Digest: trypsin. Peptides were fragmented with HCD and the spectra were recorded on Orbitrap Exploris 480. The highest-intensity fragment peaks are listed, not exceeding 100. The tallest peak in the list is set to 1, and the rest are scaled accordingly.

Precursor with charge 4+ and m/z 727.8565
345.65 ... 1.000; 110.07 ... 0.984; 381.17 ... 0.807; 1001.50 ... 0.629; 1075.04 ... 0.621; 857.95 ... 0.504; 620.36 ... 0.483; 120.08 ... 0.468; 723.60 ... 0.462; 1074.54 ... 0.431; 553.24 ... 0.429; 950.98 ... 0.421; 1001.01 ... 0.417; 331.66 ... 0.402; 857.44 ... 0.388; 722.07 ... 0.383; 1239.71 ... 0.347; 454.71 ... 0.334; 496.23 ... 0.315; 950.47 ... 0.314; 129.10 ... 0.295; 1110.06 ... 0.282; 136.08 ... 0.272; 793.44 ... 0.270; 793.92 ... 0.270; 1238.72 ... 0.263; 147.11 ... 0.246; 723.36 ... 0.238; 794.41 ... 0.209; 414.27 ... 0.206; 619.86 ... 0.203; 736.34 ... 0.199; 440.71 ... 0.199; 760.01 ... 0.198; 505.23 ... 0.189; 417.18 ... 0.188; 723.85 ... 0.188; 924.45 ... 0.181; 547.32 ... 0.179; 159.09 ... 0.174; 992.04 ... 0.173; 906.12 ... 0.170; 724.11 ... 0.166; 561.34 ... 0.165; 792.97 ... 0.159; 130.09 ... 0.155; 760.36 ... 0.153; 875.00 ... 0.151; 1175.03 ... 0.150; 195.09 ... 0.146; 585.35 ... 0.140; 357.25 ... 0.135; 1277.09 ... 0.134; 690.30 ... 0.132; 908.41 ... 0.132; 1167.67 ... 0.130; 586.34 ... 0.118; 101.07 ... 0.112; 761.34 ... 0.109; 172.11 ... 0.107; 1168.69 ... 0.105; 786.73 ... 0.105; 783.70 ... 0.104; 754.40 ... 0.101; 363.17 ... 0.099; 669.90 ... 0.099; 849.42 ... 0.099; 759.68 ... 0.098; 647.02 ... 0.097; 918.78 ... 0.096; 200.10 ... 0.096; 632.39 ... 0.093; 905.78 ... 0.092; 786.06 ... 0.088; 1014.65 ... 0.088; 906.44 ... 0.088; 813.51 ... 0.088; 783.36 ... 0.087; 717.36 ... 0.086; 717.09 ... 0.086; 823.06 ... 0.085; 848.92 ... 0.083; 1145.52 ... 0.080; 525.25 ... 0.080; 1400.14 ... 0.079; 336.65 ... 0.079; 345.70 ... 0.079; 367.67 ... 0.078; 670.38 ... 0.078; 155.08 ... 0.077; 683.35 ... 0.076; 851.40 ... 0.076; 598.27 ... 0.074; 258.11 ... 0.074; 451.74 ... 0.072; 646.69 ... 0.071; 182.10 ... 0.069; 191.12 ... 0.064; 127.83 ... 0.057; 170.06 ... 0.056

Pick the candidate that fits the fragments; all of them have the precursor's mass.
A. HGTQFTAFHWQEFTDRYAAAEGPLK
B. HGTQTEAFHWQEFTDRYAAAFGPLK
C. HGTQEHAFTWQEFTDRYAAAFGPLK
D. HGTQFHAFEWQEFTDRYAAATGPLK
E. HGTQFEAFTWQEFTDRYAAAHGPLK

HGTQEHAFTWQEFTDRYAAAFGPLK, option C.

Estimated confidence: near certain, 99%
Marked peaks: 101.07 [imm(Q)] | 110.07 [imm(H)] | 120.08 [imm(F)] | 129.10 [y1-18] | 130.09 [y1-17] | 136.08 [imm(Y)] | 147.11 [y1] | 155.08 [int(GP)] | 159.09 [imm(W)] | 195.09 [b2] | 336.65 [b6-18^2] | 345.65 [b6^2] | 357.25 [y3] | 381.17 [b7^2] | 414.27 [y4] | 454.71 [b8^2] | 496.23 [b9-18^2] | 505.23 [b9^2] | 547.32 [y10^2] | 553.24 [b5] | 561.34 [y5] | 598.27 [b10^2] | 632.39 [y6] | 690.30 [b6] | 723.36 [p-18^4] | 723.60 [p-17^4] | 723.85 [p-17^4 M+1] | 759.68 [b19^3] | 760.01 [b19^3 M+1] | 761.34 [b7] | 783.36 [b20^3] | 786.06 [y20^3] | 848.92 [y15-17^2] | 849.42 [y15-17^2 M+1] | 851.40 [b22^3] | 857.44 [y15^2] | 857.95 [y15^2 M+1] | 908.41 [b8] | 924.45 [y24^3] | 950.47 [y16^2] | 950.98 [y16^2 M+1] | 1001.01 [y17^2] | 1074.54 [y18^2] | 1075.04 [y18^2 M+1] | 1110.06 [y19^2]